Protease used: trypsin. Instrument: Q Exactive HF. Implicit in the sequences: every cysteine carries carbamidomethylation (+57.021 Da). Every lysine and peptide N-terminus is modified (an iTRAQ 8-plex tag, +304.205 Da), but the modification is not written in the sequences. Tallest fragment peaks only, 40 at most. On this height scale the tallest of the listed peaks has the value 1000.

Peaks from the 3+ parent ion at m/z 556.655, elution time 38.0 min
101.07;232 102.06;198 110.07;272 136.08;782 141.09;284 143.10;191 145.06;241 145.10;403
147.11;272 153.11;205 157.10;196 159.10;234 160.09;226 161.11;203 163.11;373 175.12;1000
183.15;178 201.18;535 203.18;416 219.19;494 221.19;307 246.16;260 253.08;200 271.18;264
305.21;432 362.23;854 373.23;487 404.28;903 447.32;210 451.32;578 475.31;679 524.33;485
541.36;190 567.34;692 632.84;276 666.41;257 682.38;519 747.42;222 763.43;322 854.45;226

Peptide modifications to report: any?
No, there is none to report.

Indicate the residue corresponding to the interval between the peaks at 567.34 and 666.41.
The difference is 99.07, which corresponds to valine (V), residue mass 99.07.

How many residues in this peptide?
Number of residues: 11.

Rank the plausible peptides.
VYVQEGFPLRR (secure, 99%)

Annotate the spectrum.
175.12 y1, 404.28 b1, 136.08 imm(Y), 567.34 b2, 373.23 y6^2, 524.33 y4-NH3, 632.84 y10^2, 271.18 y4^2, 666.41 b3, 101.07 imm(Q), 747.42 b10^2, 102.06 imm(E), 541.36 y4

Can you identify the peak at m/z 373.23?
Identity of m/z 373.23: y6^2 - the last 6 residues (GFPLRR), charge 2+.

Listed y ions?
y1, y4, y6 and y10.

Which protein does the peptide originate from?
Putative serine proteinase inhibitor (C7M84_022165, A0A3R7QNE7), residues 91 to 101.

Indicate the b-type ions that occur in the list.
b1, b2, b3 and b10.